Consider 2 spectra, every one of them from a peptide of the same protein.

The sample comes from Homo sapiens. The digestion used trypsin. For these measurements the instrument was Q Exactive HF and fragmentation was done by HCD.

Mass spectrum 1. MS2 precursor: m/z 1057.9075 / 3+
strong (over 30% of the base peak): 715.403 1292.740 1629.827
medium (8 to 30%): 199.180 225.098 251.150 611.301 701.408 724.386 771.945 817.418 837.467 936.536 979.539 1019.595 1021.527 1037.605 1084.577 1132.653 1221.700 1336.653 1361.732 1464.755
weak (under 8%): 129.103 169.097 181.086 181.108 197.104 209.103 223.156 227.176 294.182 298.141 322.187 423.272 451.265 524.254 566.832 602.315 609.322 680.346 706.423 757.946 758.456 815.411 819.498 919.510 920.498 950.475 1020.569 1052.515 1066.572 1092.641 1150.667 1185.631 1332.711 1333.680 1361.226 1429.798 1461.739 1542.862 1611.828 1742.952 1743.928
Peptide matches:
1. LLSHC[+57.0215]LLVTLAAHLPAEFTPAVHASLDKF, 99%
Ion assignments:
mz,ion
294.182,y2
609.322,y5
817.418,y7
1084.577,y10
1185.631,y11
1332.711,y12
1461.739,y13
1629.827,y15
815.411,y15++
1361.226,y25++
227.176,b2
451.265,b4
611.301,b5
724.386,b6
837.467,b7
936.536,b8
1150.667,b10
1221.700,b11
1292.740,b12
1429.798,b13
715.403,b13++
771.945,b14++
1066.572,y10-H2O
1611.828,y15-H2O
1464.755,y27-NH3++
1132.653,b10-H2O
566.832,b10-H2O++
199.180,a2
423.272,a4
169.097,int. PA
181.108,int. AH-CO
197.104,int. SH-CO
209.103,int. AH
223.156,int. HL-CO
225.098,int. SH
251.150,int. HL
298.141,int. PAE
322.187,int. AHL
1361.732,y25++ 13C

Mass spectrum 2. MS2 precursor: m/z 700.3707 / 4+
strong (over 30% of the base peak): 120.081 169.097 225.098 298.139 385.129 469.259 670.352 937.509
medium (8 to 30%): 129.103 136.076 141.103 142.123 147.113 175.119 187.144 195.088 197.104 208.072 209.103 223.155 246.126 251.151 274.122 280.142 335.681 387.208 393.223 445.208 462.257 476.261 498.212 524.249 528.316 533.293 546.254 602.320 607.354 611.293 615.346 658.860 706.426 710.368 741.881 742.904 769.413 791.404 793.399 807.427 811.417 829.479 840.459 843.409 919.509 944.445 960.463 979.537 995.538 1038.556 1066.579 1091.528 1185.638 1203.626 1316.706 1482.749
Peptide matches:
1. SHC[+57.0215]LLVTLAAHLPAEFTPAVHASLDK, 99%
Ion assignments:
mz,ion
147.113,y1
462.257,y4
533.293,y5
670.352,y6
335.681,y6++
769.413,y7
840.459,y8
937.509,y9
469.259,y9++
1038.556,y10
1185.638,y11
1482.749,y14
741.881,y14++
225.098,b2
385.129,b3
498.212,b4
611.293,b5
710.368,b6
811.417,b7
995.538,b9
1066.579,b10
1203.626,b11
602.320,b11++
1316.706,b12
658.860,b12++
742.904,b14++
807.427,b15++
129.103,y1-H2O
919.509,y9-H2O
793.399,b7-H2O
197.104,a2
141.103,int. PA-CO
169.097,int. PA
209.103,int. AH
223.155,int. HL-CO
246.126,int. C[+57.0215]L-CO
251.151,int. HL
274.122,int. C[+57.0215]L
280.142,int. AAH
298.139,int. PAE
387.208,int. C[+57.0215]LL
393.223,int. LAAH
445.208,int. PAEF
476.261,int. PAVHA
546.254,int. PAEFT
120.081,imm(F)

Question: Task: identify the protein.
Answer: Hemoglobin subunit alpha (HBA1, P69905).

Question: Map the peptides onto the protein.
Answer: LLSHCLLVTLAAHLPAEFTPAVHASLDKF (101-129), SHCLLVTLAAHLPAEFTPAVHASLDK (103-128).

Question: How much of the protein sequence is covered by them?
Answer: Of 142 residues, they cover 29 (20%).